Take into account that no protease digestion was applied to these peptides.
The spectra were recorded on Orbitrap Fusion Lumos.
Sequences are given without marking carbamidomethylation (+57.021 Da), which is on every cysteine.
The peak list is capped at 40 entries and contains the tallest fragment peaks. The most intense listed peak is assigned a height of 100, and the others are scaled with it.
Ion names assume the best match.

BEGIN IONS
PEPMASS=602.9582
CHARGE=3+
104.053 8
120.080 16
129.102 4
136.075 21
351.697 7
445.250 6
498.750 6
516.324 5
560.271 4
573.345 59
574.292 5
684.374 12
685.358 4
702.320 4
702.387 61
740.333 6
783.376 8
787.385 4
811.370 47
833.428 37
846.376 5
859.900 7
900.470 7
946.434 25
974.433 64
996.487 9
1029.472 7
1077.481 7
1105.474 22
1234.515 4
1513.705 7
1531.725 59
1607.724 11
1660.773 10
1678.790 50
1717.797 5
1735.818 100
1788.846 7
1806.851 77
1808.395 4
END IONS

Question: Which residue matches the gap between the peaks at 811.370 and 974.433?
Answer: The two peaks differ by 163.063; this matches tyrosine (Y), residue mass 163.063.

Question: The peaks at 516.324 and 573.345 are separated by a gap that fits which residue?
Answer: The residue mass of glycine (G) is 57.021, which matches the gap of 57.021.

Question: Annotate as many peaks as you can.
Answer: 516.32 is y4 | 573.35 is y5 | 702.39 is y6 | 351.70 is y6²⁺ | 833.43 is y7 | 996.49 is y8 | 498.75 is y8²⁺ | 1531.73 is y12 | 1678.79 is y13 | 560.27 is y13³⁺ | 1735.82 is y14 | 811.37 is b7 | 974.43 is b8 | 1105.47 is b9 | 1234.52 is b10 | 129.10 is y1-H2O | 684.37 is y6-H2O | 685.36 is y6-NH3 | 1513.71 is y12-H2O | 1717.80 is y14-H2O | 859.90 is y14-NH3²⁺ | 783.38 is a7 | 946.43 is a8 | 1077.48 is a9 | 1806.85 is precursor | 104.05 is imm M | 120.08 is imm F | 136.08 is imm Y

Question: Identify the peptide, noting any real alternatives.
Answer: AGFYRSEYMEGNVRK
Confidence: high, 99%
Other possibilities: -